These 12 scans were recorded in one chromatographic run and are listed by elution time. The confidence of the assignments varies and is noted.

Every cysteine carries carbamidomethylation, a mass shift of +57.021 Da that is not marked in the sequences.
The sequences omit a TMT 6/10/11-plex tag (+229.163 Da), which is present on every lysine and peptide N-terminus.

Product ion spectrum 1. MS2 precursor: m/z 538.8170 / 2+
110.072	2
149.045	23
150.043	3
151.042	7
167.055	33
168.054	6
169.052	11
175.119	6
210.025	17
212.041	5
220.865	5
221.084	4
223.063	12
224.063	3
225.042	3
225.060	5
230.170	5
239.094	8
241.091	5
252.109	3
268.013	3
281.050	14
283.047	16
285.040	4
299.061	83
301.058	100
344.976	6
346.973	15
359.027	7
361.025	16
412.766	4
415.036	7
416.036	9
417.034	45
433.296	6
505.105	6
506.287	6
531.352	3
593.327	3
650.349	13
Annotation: 175.119 [y1]; 230.170 [cleaved tag]
Hits: {"TLTTQQR": 0.60, "other": 0.40}

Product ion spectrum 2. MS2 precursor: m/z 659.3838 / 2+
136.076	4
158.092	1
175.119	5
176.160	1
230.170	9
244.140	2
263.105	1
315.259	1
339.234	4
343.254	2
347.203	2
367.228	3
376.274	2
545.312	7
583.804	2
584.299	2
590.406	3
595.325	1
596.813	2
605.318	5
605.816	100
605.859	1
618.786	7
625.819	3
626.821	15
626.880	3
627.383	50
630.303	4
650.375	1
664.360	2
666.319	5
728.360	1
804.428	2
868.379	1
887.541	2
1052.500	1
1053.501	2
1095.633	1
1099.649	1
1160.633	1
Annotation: 230.170 [cleaved tag]; 339.234 [a1]; 367.228 [b1]; 376.274 [y1]; 590.406 [y3]; 595.325 [b3-H2O]; 627.383 [precursor-CH4SO^2]; 650.375 [precursor-H2O^2]; 664.360 [b4-CH4SO]; 728.360 [b4]; 887.541 [y6-CH4SO]
Hits: {"HM(ox)VDTLK": 0.90}

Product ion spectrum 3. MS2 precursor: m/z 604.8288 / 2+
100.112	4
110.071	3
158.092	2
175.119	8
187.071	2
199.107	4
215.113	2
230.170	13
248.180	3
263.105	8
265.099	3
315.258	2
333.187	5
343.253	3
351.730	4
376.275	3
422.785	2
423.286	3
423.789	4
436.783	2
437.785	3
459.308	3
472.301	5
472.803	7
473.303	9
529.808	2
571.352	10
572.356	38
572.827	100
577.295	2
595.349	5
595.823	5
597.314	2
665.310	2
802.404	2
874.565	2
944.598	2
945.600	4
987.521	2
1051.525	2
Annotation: 158.092 [y1-NH3]; 175.119 [y1]; 215.113 [y2-NH3]; 230.170 [cleaved tag]; 315.258 [a1]; 343.253 [b1]; 572.827 [precursor-CH4SO^2]; 595.823 [precursor-H2O^2]; 802.404 [y8-CH4SO]
Hits: {"ISEM(ox)TGIGR": 0.65, "other": 0.35}

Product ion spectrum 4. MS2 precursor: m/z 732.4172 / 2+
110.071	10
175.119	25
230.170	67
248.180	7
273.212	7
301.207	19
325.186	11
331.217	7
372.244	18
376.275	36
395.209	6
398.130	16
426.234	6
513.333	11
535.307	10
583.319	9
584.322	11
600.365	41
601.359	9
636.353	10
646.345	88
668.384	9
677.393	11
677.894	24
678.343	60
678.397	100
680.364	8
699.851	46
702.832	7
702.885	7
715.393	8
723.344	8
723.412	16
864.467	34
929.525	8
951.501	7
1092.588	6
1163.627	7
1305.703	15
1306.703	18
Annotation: 110.071 [immonium H]; 230.170 [cleaved tag]; 273.212 [a1]; 301.207 [b1]; 372.244 [b2]; 376.275 [y1]; 513.333 [y2]; 535.307 [b3]; 600.365 [y3]; 636.353 [b4]; 715.393 [y4]; 723.412 [precursor-H2O^2]; 864.467 [b6]; 929.525 [y6]; 951.501 [b7]; 1092.588 [y7]; 1163.627 [y8]
Hits: {"AAYTLDSHK": 0.99}

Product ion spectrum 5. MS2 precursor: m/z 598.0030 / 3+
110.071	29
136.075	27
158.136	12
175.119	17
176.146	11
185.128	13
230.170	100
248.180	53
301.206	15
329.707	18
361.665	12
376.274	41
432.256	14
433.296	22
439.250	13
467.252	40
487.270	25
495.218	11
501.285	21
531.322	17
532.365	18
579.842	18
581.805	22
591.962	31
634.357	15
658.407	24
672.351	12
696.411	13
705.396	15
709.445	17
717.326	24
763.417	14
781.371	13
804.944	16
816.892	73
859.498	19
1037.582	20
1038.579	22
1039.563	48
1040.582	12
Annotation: 136.075 [immonium Y]; 175.119 [y1]; 230.170 [cleaved tag]; 432.256 [y4]; 467.252 [b6^2]; 531.322 [y5]; 581.805 [b9^2]; 859.498 [y9]
Hits: {"RYTAPDGTAVVLSGR": 0.90}

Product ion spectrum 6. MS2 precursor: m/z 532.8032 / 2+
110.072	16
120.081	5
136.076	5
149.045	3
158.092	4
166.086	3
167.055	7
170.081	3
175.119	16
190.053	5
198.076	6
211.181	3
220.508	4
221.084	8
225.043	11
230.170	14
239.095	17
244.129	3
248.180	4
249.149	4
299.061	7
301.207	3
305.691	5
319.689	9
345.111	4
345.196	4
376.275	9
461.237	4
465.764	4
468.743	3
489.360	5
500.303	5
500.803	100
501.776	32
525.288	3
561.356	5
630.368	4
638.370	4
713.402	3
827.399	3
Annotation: 158.092 [y1-NH3]; 175.119 [y1]; 230.170 [cleaved tag]; 345.196 [b1]; 500.803 [precursor-CH4SO^2]; 630.368 [b4]; 713.402 [b5-CH4SO]
Hits: {"DLTAM(ox)LR": 0.90}

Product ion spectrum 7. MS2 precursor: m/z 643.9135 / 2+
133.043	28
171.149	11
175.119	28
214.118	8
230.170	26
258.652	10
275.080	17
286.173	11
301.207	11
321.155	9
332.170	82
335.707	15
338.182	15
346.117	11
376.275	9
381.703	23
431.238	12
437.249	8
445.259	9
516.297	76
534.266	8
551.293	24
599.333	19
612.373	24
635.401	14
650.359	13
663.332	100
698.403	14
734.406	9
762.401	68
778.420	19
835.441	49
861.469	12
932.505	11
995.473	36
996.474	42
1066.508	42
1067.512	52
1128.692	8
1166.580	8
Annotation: 230.170 [cleaved tag]; 301.207 [b1]; 376.275 [y1]; 635.401 [precursor-NH3^2]
Hits: {"AQGVVLNK": 0.90}

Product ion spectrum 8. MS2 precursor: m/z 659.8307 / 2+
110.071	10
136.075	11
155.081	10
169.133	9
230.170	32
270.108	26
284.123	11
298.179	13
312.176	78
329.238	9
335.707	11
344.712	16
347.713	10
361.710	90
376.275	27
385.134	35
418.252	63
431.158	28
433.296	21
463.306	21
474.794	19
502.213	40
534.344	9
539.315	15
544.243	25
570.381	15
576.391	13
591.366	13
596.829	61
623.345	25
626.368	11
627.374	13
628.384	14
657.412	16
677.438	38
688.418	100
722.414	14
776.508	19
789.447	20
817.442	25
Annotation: 230.170 [cleaved tag]; 329.238 [b1]; 502.213 [y5]; 570.381 [b4]; 657.412 [b5]; 789.447 [a6]; 817.442 [b6]
Hits: {"VLGASCPGDDV": 0.90}

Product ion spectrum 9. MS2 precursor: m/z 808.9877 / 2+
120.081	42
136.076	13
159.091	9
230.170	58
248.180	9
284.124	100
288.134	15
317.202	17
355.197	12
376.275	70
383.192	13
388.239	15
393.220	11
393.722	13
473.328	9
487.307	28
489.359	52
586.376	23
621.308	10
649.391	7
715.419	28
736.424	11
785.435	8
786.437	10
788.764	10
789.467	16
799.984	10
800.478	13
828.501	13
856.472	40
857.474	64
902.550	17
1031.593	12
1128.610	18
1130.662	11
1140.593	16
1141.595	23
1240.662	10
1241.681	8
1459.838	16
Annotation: 230.170 [cleaved tag]; 317.202 [b1]; 376.275 [y1]; 388.239 [b2]; 487.307 [b3]; 489.359 [y2]; 586.376 [b4]; 715.419 [b5]; 789.467 [y5]; 799.984 [precursor-H2O^2]; 800.478 [precursor-NH3^2]; 828.501 [b6]; 902.550 [y6]; 1031.593 [y7]; 1128.610 [b9]; 1130.662 [y8]
Hits: {"SAVVEIGQDIK": 0.99}

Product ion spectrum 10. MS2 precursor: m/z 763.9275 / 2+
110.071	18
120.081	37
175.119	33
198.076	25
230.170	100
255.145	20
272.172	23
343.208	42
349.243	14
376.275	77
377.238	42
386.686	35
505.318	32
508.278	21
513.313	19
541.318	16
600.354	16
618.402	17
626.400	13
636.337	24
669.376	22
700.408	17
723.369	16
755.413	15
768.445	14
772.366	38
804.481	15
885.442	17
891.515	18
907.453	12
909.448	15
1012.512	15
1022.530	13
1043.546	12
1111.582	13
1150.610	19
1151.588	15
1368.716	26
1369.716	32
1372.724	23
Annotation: 120.081 [immonium F]; 230.170 [cleaved tag]; 349.243 [a1]; 376.275 [y1]; 377.238 [b1]; 505.318 [y2]; 508.278 [b2]; 618.402 [y3]; 636.337 [b3]; 723.369 [b4]; 755.413 [precursor-NH3^2]; 804.481 [y4]; 891.515 [y5]; 909.448 [b5]; 1022.530 [b6]; 1150.610 [y7]
Hits: {"FMQSWIEK": 0.99}

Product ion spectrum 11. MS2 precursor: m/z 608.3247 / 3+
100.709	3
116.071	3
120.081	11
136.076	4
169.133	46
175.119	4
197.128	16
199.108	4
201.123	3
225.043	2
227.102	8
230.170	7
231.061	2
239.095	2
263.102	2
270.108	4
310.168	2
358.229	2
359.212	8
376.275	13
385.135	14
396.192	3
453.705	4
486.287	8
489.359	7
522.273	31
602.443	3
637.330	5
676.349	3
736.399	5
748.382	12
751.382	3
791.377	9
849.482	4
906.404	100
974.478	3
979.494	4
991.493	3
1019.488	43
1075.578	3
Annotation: 120.081 [immonium F]; 175.119 [y1]; 230.170 [cleaved tag]; 358.229 [b2]; 486.287 [b3]; 637.330 [y5]; 736.399 [y6]; 748.382 [b5]; 849.482 [y7]; 974.478 [b7]; 1075.578 [y9]
Hits: {"GAQFDPELVDSFLR": 0.90}

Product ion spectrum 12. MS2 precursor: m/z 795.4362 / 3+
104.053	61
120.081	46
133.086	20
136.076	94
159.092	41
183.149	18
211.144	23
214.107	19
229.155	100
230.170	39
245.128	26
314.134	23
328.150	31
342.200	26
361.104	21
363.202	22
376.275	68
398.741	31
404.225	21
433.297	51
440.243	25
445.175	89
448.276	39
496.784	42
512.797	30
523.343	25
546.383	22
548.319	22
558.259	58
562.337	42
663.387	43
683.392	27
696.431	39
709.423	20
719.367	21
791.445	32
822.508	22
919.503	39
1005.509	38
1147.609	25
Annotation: 230.170 [cleaved tag]; 404.225 [y4]; 683.392 [b4]; 719.367 [y7]
Hits: {"ENPLLVEALESLQSLDSAAR": 0.60, "other": 0.40}

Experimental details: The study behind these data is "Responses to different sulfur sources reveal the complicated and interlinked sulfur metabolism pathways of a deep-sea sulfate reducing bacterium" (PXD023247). Organism: Oceanidesulfovibrio marinus. Recorded for this sample: run type: fraction series; strain: CS1; material: cells. The proteins were cleaved with trypsin. Run on Q Exactive Plus, fragmented with HCD.